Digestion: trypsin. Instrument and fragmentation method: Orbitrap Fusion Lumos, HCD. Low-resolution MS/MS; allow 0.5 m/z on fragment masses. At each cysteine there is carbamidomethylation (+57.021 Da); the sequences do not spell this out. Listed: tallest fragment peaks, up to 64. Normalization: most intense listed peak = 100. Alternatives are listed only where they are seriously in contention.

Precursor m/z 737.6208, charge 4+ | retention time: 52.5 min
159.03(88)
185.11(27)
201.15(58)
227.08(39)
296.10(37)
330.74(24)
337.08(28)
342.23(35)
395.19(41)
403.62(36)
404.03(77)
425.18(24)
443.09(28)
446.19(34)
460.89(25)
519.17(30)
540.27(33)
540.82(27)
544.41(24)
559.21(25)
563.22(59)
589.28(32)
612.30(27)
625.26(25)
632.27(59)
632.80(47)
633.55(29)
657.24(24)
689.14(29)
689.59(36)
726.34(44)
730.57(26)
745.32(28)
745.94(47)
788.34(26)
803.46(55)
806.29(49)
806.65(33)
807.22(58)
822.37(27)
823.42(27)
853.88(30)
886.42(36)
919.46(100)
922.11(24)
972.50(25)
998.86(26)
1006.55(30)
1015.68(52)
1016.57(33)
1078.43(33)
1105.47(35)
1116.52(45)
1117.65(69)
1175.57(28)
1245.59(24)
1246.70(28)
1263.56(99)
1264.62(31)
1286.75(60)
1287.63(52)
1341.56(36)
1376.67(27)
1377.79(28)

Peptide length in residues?
Its length is 24 residues.

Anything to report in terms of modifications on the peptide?
No modification to report.

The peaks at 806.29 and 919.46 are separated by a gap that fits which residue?
Observed difference: 113.17. Matching residue: leucine or isoleucine (L/I). Residue mass: 113.08.

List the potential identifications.
#1 KRYDQDLCYTDILFTEQERGVGIK: 99%

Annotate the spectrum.
159.03 -> y3++ | 403.62 -> b6++ | 540.27 -> b8++ | 559.21 -> y10++ | 563.22 -> b4 | 612.30 -> y6-NH3 | 632.27 -> y11++ | 689.14 -> y12++ | 730.57 -> b17+++ | 745.32 -> y13++ | 788.34 -> b6-H2O | 806.29 -> b6 | 853.88 -> y15++ | 886.42 -> y8 | 919.46 -> b7 | 1116.52 -> y10 | 1245.59 -> y11-H2O | 1263.56 -> y11 | 1264.62 -> y11 iso1 | 1376.67 -> y12 | 1377.79 -> y12 iso1

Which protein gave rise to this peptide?
116 kDa U5 small nuclear ribonucleoprotein component (EFTUD2, Q15029), residues 159 to 182.